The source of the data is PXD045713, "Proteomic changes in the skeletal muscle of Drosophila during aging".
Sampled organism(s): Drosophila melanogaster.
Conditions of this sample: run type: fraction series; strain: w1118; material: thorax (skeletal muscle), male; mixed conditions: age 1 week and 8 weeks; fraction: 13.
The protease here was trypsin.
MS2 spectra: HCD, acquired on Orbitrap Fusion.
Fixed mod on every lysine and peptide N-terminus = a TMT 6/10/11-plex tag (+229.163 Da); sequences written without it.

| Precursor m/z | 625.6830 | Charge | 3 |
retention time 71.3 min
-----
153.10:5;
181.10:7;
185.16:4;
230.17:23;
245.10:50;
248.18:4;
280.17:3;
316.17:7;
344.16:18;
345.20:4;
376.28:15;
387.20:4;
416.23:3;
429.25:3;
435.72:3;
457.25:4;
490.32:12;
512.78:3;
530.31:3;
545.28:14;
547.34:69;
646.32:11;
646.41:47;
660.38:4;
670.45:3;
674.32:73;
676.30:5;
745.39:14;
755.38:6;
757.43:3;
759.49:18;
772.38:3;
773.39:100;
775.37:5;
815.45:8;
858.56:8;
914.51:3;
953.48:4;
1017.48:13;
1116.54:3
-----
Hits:
  DAEEVPM(+15.99)VLVGNK (prob. 99%)
Mods: oxidation on M7
Calculated monoisotopic mass: 1874.0225 Da
Protein: Ras-like protein 1 (Ras85D, P08646)
Residues: 105-117
Taxon: Drosophila melanogaster
Precursor neutral mass: 1874.027 Da
Order not shown by the fragments: P6-M7
Peak labels: b5 at 773.39, b4 at 674.32, y3 at 547.34, int PM(+15.99) at 245.10, y4 at 646.41, intact tag at 230.17, int VPM(+15.99) at 344.16, y5 at 759.49, y1 at 376.28, a5 at 745.39, b3 at 545.28, b7 at 1017.48, y2 at 490.32, a4 at 646.32, y6 at 858.56, b5-H2O at 755.38, b7-CH4SO at 953.48, int PM(+15.99)VL at 457.25, b1 at 345.20, b2 at 416.23, y3-NH3 at 530.31, b8 at 1116.54